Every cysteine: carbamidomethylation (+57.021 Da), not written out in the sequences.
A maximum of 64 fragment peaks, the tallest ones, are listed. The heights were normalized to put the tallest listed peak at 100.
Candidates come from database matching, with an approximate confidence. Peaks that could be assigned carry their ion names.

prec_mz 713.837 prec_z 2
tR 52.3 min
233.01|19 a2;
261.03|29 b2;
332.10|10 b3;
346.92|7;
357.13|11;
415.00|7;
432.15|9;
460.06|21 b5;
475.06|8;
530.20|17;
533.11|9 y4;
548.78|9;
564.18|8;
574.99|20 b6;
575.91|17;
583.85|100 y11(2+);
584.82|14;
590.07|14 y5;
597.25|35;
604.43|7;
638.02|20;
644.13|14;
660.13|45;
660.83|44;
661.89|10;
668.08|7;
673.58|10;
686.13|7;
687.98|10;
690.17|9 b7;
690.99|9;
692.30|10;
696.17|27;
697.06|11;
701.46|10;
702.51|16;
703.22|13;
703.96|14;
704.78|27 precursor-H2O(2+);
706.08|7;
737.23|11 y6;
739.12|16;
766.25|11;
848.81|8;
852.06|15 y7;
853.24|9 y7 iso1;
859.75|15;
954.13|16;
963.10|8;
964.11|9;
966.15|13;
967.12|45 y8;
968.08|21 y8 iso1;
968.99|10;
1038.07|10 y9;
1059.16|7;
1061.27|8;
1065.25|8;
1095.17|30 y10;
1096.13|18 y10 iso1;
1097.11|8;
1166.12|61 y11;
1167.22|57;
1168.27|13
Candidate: FIAGADDFGCP[+15.9949]LK 0.70
Measured neutral mass: 1425.659 Da

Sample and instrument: Enzymatic digestion was performed using trypsin. The fragmentation method was CID. The fragment scans are low resolution (about ±0.5 m/z).